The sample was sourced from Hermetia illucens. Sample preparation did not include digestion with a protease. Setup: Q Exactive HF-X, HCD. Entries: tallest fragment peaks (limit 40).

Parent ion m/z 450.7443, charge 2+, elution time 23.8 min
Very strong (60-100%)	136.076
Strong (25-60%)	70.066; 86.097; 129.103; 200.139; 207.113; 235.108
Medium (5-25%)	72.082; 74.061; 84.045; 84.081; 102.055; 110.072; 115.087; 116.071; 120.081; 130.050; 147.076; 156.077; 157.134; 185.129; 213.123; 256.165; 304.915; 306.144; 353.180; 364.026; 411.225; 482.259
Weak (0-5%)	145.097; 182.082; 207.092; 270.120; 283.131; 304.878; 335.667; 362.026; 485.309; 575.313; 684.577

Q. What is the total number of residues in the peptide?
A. 8 amino acid residues.

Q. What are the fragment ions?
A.
182.082 y1 +Y
283.131 y2 +T
411.225 y3 +K
482.259 y4 +A
235.108 b2 +YA
306.144 b3 +A
207.113 a2
157.134 int AI-CO
185.129 int AI
200.139 int AK
256.165 int AAI
74.061 imm T
84.081 imm K-NH3
86.097 imm L/I
136.076 imm Y

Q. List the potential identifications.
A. YAAIAKTY, very strong, 99%

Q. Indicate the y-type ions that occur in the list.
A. y1, y2, y3 and y4.

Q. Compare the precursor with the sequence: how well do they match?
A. m/z calculated: 450.7449. Resulting error: -1.4 ppm.

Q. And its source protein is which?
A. Small ribosomal subunit protein uS5 (HERILL_LOCUS12971, A0A7R8V1P3), residues 226 to 233.